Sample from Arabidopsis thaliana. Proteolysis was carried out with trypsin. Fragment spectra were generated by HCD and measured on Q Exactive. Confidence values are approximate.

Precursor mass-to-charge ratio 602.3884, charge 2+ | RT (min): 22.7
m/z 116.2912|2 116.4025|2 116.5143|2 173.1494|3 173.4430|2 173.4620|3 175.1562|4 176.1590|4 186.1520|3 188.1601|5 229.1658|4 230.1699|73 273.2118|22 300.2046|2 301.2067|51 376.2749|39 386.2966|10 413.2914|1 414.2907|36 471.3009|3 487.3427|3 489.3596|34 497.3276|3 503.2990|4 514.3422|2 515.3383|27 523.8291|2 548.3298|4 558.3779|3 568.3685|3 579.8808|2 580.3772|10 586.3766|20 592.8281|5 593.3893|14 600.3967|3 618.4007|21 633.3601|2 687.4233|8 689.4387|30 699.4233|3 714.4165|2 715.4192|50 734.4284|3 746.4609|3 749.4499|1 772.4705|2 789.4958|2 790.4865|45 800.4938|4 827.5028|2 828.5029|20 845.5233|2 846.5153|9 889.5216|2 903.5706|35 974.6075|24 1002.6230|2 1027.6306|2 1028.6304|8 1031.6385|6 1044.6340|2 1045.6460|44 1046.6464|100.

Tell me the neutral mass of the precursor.
The neutral mass is 1202.762 Da, from (m/z − 1.00728) × 2.

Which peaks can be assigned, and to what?
230.17 [intact tag], 301.21 [b_1], 715.42 [b_5], 790.49 [y_5], 376.27 [y_1], 414.29 [b_2], 903.57 [y_6], 489.36 [y_2], 689.44 [y_4], 515.34 [b_3], 273.21 [a_1], 618.40 [y_3], 828.50 [b_6], 586.38 [b_4], 593.39 [precursor-H2O^2], 386.30 [a_2], 687.42 [a_5], 568.37 [b_4-H2O], 558.38 [a_4], 497.33 [b_3-H2O], 600.40 [y_3-H2O], 487.34 [a_3], 772.47 [y_5-H2O]

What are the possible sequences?
[TMT6plex]-ALTAELK[TMT6plex] - high

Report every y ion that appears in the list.
y1, y2, y3, y4, y5 and y6.

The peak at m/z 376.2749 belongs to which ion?
The ion at m/z 376.2749 is y_1, corresponding to the last residue (K), charge 1+.